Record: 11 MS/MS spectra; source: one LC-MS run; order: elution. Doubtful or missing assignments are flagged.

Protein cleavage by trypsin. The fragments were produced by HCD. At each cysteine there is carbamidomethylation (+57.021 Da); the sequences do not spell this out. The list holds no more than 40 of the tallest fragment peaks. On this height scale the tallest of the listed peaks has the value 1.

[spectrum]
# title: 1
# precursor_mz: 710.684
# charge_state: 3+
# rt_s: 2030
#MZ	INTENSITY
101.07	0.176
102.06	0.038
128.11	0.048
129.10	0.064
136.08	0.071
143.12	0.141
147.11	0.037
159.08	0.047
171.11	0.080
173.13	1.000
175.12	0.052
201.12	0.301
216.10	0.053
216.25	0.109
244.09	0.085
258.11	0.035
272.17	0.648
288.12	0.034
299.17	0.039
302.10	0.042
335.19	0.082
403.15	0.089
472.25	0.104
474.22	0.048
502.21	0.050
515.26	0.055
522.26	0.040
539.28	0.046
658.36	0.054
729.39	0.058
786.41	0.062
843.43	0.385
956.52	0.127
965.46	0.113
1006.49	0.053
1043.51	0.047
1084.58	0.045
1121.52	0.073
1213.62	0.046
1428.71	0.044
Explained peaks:
147.11: y1 +K
335.19: y3 +ST
472.25: y4 +H
658.36: y6 +SV
729.39: y7 +A
786.41: y8 +G
843.43: y9 +G
956.52: y10 +L
1213.62: y12 +E(+14.02)N
1428.71: y14 +SQ
965.46: y19++
201.12: b2 +TV
129.10: y1-H2O
1006.49: y20-NH3++
173.13: a2
143.12: internal LG-CO
159.08: internal TG
171.11: internal LG
216.10: internal SQ
258.11: internal E(+14.02)N
288.12: internal TGE
299.17: internal LGGA
302.10: internal GED
403.15: internal TGED
101.07: imm. Q
102.06: imm. E
Possible sequences:
1. TVTGEDVSQE(+14.02)NLGGASVHSTK (prob. 0.70)
2. anything else (prob. 0.30)
Precursor neutral mass: 2129.030 Da

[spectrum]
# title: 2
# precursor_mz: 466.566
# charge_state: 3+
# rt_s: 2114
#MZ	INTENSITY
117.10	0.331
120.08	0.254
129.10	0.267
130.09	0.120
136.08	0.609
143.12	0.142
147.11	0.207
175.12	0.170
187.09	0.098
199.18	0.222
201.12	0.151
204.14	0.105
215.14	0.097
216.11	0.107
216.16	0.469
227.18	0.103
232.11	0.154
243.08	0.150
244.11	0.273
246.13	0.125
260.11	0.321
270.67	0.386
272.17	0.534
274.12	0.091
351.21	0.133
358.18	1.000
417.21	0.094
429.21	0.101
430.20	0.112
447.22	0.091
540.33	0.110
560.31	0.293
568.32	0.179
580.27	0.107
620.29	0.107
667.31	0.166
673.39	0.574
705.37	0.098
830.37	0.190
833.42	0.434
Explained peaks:
147.11: y1 +K
204.14: y2 +G
351.21: y3 +F
580.27: y5 +NN(+0.98)
667.31: y6 +S
830.37: y7 +Y
358.18: b3 +SRN
568.32: b5 +PI
129.10: y1-H2O
130.09: y1-NH3
540.33: a5
120.08: imm. F
136.08: imm. Y
Possible sequences:
1. SRNPIYSNN(+0.98)FGK (prob. 0.60)
2. SRNPIYSN(+0.98)NFGK (prob. 0.40)
Localization is not certain.
Precursor neutral mass: 1396.676 Da

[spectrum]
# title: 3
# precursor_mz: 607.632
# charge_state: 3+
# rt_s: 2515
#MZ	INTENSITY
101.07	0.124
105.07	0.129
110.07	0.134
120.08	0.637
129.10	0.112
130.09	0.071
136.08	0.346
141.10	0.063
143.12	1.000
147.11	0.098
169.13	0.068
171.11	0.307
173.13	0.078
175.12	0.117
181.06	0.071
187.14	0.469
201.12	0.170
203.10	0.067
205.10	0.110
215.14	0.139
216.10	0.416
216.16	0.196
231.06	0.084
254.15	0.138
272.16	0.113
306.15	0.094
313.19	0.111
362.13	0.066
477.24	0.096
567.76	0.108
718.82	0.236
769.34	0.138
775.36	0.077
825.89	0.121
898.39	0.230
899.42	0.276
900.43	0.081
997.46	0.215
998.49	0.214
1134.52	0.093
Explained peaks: -
Possible sequences: not identified
Precursor neutral mass: 1819.874 Da

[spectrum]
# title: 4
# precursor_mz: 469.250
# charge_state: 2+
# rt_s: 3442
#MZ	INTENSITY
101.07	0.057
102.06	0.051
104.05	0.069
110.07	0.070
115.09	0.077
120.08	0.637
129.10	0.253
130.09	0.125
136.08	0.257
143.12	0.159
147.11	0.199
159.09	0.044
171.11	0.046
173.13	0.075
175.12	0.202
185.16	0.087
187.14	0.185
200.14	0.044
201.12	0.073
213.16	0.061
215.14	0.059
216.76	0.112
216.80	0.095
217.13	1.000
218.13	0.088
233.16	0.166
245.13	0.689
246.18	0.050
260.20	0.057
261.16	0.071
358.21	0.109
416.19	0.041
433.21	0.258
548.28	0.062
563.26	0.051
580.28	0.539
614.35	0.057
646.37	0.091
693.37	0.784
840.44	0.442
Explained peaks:
175.12: y1 +R
433.21: y4 +GSN
580.28: y5 +F
693.37: y6 +L
840.44: y7 +F
245.13: b2 +PF
358.21: b3 +L
416.19: y4-NH3
563.26: y5-NH3
217.13: a2
233.16: internal FL-CO
261.16: internal FL
120.08: imm. F
Possible sequences:
1. PFLFGSNR (prob. 0.99)
Theoretical neutral mass: 936.4818 Da; Precursor neutral mass: 936.485 Da; Order not fixed by the main ion series: G5-N7

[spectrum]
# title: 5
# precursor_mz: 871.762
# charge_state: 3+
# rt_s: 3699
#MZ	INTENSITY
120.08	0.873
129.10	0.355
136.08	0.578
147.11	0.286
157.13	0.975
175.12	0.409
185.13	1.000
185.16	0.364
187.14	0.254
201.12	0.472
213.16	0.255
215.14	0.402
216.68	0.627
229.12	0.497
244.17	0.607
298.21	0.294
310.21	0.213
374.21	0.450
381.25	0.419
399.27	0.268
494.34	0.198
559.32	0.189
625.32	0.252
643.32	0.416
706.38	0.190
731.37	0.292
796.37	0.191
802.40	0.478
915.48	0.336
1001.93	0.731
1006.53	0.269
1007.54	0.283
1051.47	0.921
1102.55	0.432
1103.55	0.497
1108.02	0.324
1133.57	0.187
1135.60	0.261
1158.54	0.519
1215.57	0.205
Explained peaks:
175.12: y1 +R
374.21: y3 +AQ
643.32: y6 +PGD
796.37: y7 +H(+15.99)
1001.93: y17++
1051.47: y18++ +V
1108.02: y19++ +L
1158.54: y20++ +T
185.13: b2 +AI
298.21: b3 +L
399.27: b4 +T
625.32: y6-H2O
381.25: b4-H2O
494.34: b5-H2O
157.13: a2
185.16: internal LV-CO
187.14: internal LT-CO
213.16: internal LV
215.14: internal LT
136.08: imm. Y
Possible sequences:
1. AILTLVNNDDRDSYNLH(+15.99)PGDAQR (prob. 0.40)
2. anything else (prob. 0.60)
Precursor neutral mass: 2612.264 Da

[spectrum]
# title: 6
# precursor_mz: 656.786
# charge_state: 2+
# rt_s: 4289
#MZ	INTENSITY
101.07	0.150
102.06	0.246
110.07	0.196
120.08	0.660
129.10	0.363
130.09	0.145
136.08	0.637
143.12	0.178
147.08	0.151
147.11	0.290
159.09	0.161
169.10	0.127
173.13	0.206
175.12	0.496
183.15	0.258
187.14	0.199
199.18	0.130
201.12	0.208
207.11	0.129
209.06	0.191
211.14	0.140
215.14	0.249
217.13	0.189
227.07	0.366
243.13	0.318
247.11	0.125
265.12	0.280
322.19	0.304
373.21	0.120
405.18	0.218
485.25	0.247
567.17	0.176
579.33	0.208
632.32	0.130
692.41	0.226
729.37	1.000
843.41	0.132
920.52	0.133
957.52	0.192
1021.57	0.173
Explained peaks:
175.12: y1 +R
322.19: y2 +F
485.25: y3 +Y
632.32: y4 +F
729.37: y5 +P
843.41: y6 +N
227.07: b2 +ED(-18.01)
209.06: b2-H2O
567.17: b5-NH3
102.06: a1
120.08: imm. F
136.08: imm. Y
Possible sequences:
1. ED(-18.01)ENNPFYFR (prob. 0.60)
2. E(-18.01)DENNPFYFR (prob. 0.25)
Localization is not certain.
Precursor neutral mass: 1311.557 Da

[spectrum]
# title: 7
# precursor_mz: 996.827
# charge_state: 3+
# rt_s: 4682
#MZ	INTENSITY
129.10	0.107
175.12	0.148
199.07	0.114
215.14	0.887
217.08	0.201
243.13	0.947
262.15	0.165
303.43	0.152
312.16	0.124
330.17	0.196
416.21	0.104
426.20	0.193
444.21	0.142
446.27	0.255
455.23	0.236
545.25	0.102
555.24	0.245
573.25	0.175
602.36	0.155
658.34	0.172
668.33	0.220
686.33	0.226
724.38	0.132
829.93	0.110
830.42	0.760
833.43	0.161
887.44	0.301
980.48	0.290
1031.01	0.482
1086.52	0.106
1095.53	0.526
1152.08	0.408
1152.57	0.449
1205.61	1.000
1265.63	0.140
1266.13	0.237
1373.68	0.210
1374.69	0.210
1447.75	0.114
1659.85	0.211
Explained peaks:
175.12: y1 +R
262.15: y2 +S
446.27: y4 +AL
602.36: y6 +GV
833.43: y8 +CA
1205.61: y11 +PFQ
1447.75: y13 +NK
724.38: y13++
830.42: y15++ +PN(+0.98)
887.44: y16++ +N
980.48: y17++ +W
1031.01: y18++ +T
1095.53: y19++ +E
1265.63: y23++
1373.68: y25++ +SE
243.13: b2 +IE
330.17: b3 +S
573.25: b6 +EGG
686.33: b7 +L
1086.52: y19-H2O++
312.16: b3-H2O
555.24: b6-H2O
668.33: b7-H2O
215.14: a2
545.25: a6
658.34: a7
199.07: internal ES-H2O
217.08: internal ES
455.23: internal PN(+0.98)NK
1266.13: y23++ 13C
Possible sequences:
1. IESEGGLIETWNPN(+0.98)NKPFQCAGVALSR (prob. 0.95)
Theoretical neutral mass: 2987.4447 Da; Precursor neutral mass: 2987.459 Da; Order not fixed by the main ion series: I1-E2, P13-N14, N15-K16, P17-Q19, C20-A21, G22-V23, A24-L25

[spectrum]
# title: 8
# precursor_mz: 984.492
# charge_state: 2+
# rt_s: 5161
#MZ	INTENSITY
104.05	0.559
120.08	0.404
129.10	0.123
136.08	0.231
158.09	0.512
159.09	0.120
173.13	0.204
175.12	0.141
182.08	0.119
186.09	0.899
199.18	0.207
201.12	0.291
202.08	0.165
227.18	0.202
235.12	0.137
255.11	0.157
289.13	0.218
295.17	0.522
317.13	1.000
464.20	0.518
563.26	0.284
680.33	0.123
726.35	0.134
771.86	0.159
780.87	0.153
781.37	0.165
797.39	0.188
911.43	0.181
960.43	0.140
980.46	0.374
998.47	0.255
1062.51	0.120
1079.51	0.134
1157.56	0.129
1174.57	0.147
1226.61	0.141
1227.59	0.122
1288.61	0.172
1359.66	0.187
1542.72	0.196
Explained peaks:
182.08: y1 +Y
295.17: y2 +I
186.09: b2 +NA
317.13: b3 +M
464.20: b4 +F
563.26: b5 +V
960.43: b8 +PHY
1174.57: b10 +TL
1288.61: b11 +N
1359.66: b12 +A
680.33: b12++
780.87: b14++ +NS
1542.72: b14-H2O
771.86: b14-H2O++
158.09: a2
289.13: a3
173.13: internal SI-CO
199.18: internal II-CO
201.12: internal SI
202.08: internal NS
227.18: internal II
235.12: internal PH
726.35: internal PHYTLN
104.05: imm. M
120.08: imm. F
136.08: imm. Y
781.37: b14++ 13C
Possible sequences:
1. NAMFVPHYTLNANSIIY (prob. 0.99)
Theoretical neutral mass: 1966.9611 Da; Precursor neutral mass: 1966.969 Da; Order not fixed by the main ion series: N1-A2, P6-Y8, T9-L10, N13-S14

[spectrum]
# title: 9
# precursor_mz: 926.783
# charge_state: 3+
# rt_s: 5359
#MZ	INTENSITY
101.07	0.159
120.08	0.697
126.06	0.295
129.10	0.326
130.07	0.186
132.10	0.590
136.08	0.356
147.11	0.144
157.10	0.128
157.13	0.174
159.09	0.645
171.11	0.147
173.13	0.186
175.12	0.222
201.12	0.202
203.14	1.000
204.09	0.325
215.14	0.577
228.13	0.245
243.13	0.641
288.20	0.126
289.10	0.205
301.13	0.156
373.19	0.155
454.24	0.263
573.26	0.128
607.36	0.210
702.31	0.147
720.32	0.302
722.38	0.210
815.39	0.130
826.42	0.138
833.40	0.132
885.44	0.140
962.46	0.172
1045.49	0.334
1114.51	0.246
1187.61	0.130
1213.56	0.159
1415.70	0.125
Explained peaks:
132.10: y1 +L
203.14: y2 +A
1415.70: y13
243.13: b2 +IE
720.32: b7
833.40: b8 +I
962.46: b9 +E
702.31: b7-H2O
815.39: b8-H2O
1045.49: b10-H2O
215.14: a2
129.10: internal GV-CO
157.10: internal GV
171.11: internal VA
228.13: internal AGV
289.10: internal QC
301.13: internal WN
373.19: internal PFQ
454.24: internal PNNK
101.07: imm. Q
120.08: imm. F
159.09: imm. W
Possible sequences:
1. IESEGGFIETWNPNNKPFQCAGVAL (prob. 0.90)
Theoretical neutral mass: 2777.3119 Da; Precursor neutral mass: 2777.327 Da; Order not fixed by the main ion series: I1-E2, S3-F7, T10-N12, P13-V23

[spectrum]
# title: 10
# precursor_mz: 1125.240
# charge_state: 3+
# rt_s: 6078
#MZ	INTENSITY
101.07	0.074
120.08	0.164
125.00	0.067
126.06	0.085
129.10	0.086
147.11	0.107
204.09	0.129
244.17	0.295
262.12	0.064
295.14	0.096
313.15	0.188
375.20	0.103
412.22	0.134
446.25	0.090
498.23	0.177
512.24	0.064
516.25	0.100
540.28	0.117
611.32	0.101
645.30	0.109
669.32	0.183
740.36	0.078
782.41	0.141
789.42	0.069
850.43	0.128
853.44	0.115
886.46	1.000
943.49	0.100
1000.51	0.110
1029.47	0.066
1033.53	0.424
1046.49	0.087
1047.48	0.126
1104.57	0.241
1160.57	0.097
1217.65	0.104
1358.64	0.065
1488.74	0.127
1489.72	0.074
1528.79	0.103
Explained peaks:
147.11: y1 +K
446.25: y4 +AVE
789.42: y8
886.46: y9 +P
1033.53: y10 +F
1104.57: y11 +A
1217.65: y12 +L
943.49: y18++
1000.51: y29+++
262.12: b2 +NF
375.20: b3 +L
1047.48: b10
1160.57: b11 +I
1488.74: b14 +SQI
129.10: y1-H2O
1029.47: b10-H2O
1358.64: b13-NH3
295.14: internal PSQ-H2O
313.15: internal PSQ
412.22: internal PSQV
512.24: internal PGSAQA
540.28: internal PSQVQ
669.32: internal PSQVQE
101.07: imm. Q
120.08: imm. F
Possible sequences:
1. NFLAGSQDN(+0.98)VISQIPSQVQELAFPGSAQAVEK (prob. 0.70)
2. NFLAGSQ(+0.98)DNVISQIPSQVQELAFPGSAQAVEK (prob. 0.10)
3. NFLAGSQDNVISQ(+0.98)IPSQVQELAFPGSAQAVEK (prob. 0.05)
4. anything else (prob. 0.15)
Localization is not certain.
Precursor neutral mass: 3372.698 Da

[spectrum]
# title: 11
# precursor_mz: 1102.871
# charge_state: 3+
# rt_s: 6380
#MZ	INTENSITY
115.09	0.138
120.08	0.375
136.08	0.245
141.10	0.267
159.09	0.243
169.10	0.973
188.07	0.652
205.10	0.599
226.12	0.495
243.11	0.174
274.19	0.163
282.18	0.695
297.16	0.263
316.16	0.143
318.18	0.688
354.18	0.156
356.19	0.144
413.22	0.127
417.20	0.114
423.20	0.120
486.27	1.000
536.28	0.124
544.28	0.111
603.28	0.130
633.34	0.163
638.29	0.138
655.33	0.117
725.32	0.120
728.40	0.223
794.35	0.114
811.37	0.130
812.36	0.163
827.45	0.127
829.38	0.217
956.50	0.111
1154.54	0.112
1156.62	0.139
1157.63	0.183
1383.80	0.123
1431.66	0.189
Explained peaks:
205.10: y1 +W
318.18: y2 +L
486.27: y4 +PA
633.34: y5 +F
243.11: b2 +QN
356.19: b3 +I
413.22: b4 +G
829.38: b8
1154.54: b11 +PDI
1431.66: b13 +YN
638.29: b6-NH3
725.32: b7-NH3
811.37: b8-H2O
812.36: b8-NH3
141.10: internal PA-CO
169.10: internal PA
226.12: internal PQ
282.18: internal PAL
297.16: internal PQA
354.18: internal PQAG
417.20: internal TSLD
603.28: internal PDIYN
120.08: imm. F
136.08: imm. Y
159.09: imm. W
Possible sequences:
1. QNIGQNSSPDIYNPQAGSITTATSLDFPALW (prob. 0.90)
Theoretical neutral mass: 3305.5841 Da; Precursor neutral mass: 3305.591 Da; Order not fixed by the main ion series: Q1-N2, Q5-S8, P9-I11, Y12-N13, P14-D26, P28-A29